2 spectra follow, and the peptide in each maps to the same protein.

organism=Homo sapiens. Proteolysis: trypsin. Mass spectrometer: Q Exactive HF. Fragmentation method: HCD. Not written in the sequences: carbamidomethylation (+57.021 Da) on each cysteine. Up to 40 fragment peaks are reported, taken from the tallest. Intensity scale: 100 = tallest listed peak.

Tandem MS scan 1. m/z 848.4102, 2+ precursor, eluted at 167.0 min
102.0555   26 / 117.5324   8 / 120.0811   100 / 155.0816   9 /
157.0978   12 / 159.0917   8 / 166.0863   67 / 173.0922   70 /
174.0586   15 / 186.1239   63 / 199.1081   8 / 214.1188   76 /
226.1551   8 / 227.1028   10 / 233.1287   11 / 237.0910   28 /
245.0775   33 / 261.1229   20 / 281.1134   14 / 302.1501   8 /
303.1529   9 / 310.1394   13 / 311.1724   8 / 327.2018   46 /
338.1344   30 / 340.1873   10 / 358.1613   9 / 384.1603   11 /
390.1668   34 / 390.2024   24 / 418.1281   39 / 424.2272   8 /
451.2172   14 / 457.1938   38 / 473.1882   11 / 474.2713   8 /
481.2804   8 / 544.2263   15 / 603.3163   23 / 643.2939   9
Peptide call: NVIFEISPTEEVGDF (0.99)
Assigned peaks: 166.0863 y1 | 281.1134 y2 | 338.1344 y3 | 214.1188 b2 | 327.2018 b3 | 474.2713 b4 | 603.3163 b5 | 186.1239 a2 | 157.0978 int VG | 199.1081 int PT | 358.1613 int EEV | 390.2024 int IFE | 457.1938 int PTEE | 102.0555 immonium E | 120.0811 immonium F

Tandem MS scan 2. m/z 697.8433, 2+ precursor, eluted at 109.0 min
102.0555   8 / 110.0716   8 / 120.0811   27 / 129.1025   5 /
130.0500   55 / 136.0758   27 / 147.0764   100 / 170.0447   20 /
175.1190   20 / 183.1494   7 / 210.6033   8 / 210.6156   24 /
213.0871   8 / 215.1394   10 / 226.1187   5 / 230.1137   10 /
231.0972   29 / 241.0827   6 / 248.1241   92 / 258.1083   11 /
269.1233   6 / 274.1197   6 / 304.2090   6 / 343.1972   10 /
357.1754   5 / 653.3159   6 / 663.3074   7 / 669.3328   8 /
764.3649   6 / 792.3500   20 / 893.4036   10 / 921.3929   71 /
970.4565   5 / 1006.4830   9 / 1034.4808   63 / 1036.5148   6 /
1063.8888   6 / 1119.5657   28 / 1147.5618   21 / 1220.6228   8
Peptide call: ERDVYEELLTQ (0.95)
Assigned peaks: 147.0764 y1 | 248.1241 y2 | 663.3074 b5 | 792.3500 b6 | 921.3929 b7 | 1034.4808 b8 | 1147.5618 b9 | 130.0500 y1-NH3 | 230.1137 y2-H2O | 231.0972 y2-NH3 | 343.1972 y3-H2O | 269.1233 b2-NH3 | 102.0555 a1 | 893.4036 a7 | 1006.4830 a8 | 1119.5657 a9 | 215.1394 int LT | 136.0758 immonium Y

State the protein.
Ras GTPase-activating-like protein IQGAP1 (IQGAP1, P46940).